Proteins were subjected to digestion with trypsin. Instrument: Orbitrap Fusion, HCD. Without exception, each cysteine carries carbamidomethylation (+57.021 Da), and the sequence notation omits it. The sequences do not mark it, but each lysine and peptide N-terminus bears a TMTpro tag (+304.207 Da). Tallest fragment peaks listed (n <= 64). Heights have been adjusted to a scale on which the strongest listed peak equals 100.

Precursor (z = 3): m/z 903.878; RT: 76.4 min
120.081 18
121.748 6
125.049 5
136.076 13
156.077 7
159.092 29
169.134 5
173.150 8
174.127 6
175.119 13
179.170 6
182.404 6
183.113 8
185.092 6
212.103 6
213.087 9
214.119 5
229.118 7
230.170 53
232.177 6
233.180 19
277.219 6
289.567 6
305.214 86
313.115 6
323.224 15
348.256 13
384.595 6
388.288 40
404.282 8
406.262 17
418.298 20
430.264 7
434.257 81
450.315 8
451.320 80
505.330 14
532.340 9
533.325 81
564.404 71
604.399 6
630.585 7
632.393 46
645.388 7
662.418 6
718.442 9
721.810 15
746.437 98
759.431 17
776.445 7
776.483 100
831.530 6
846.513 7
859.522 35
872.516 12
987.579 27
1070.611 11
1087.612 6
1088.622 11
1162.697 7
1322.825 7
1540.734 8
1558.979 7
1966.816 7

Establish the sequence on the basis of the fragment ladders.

Precursor m/z 903.878 at 3+ works out to 2708.612 Da neutral mass.

y series, C-terminal residue first, counted from water plus a proton (19.018):
y1 451.320: +432.302 = K(+304.21)
y2 564.404: +113.084 = L/I
y4 776.483: +212.079 = possibly D + P
y6 1322.825: +546.342 = possibly K(+304.21) + N
The whole peptide (MH+) lies 1386.79 above the last y ion, matching an unassigned stretch

b ions: N-terminus first, starting mass one proton (1.007):
b1 434.257: +433.250 = E with the terminal +304.21
b2 533.325: +99.068 = V
b3 632.393: +99.068 = V
b4 746.437: +114.044 = N
b5 859.522: +113.085 = L/I
b6 987.579: +128.057 = Q
b7 1088.622: +101.043 = T

Across the two ladders, b 1088.622 to the complement of y 1322.825: 299.18 = possibly L/I + W

So far the sequence reads EVVNLQT[gap 299.18][gap 546.342][gap 212.079]LK, with masses in place of the unread parts. L is written for L/I.

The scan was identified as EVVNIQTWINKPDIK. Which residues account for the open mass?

299.18 Da is WI, whose residues add up to 299.163.
546.342 Da is NK(tmtpro), whose residues add up to 546.345.
212.079 Da is PD, whose residues add up to 212.080.
The whole peptide comes to 2708.605 Da, against 2708.612 measured.

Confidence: near certain
Peaks accounted for:
y4 776.483
b4 746.437
intact tag 305.214
b1 434.257
b2 533.325
y1 451.320
y2 564.404
b3 632.393
b5 859.522
imm(W) 159.092
b6 987.579
a1 406.262
internal NKPD 759.431
a2 505.330
b7-H2O 1070.611
b7 1088.622
a4 718.442
internal PD 213.087
internal KPD 645.388
y6 1322.825
internal DI 229.118
internal WINK 846.513
internal PD-CO 185.092
a3 604.399
a5 831.530
internal VN 214.119